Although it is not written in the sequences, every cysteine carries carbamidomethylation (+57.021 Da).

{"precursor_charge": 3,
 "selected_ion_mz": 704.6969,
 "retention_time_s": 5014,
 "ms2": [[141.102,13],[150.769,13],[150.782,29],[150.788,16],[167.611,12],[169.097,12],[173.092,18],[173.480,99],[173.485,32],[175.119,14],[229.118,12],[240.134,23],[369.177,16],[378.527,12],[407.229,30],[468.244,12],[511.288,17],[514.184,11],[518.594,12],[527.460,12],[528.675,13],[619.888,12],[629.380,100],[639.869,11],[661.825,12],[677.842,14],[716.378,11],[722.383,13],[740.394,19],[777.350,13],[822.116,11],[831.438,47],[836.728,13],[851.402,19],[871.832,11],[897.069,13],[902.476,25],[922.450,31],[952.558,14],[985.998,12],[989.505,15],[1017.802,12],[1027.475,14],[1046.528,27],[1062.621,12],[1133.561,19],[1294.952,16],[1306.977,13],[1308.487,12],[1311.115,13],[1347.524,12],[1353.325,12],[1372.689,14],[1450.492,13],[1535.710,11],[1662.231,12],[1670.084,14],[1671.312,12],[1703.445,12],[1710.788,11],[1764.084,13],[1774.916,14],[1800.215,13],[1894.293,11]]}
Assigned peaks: y1 +R at 175.119; y5 at 629.380; y7 +SD at 831.438; y8 +A at 902.476; y9 +S at 989.505; y10 +G at 1046.528; y11 +S at 1133.561; y14 +PAA at 1372.689; b2 +TA at 173.092; b6 at 511.288; b9 +ASA at 740.394; y14-H2O 2+ at 677.842; b9-H2O at 722.383; AAP internal at 240.134
Match: TAAPAVASAPAASGSASDPLMLR
Confidence: 90%
Molecular formula: C89H150N26O31S
Calculated mass: 2111.0681 Da
Share of listed intensity explained: 31%
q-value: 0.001
Source protein: Uroporphyrinogen decarboxylase (CHLRE_11g467700v5, A8JC21)
Protein positions: 30-52
Observed mass: 2111.069 Da
Residues the ladder does not order: T1-A2, A3-V6, A7-A9, P10-A12, S17-D18, P19-L22

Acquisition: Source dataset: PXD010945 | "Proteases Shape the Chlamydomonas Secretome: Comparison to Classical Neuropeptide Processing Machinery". Sampled organism(s): Chlamydomonas reinhardtii. The sample: material: soluble secretome of mating gametes; extract: SDS-PAGE gel slice, tryptic digest. Enzyme: trypsin. Spectra from Orbitrap Fusion, fragmentation method HCD.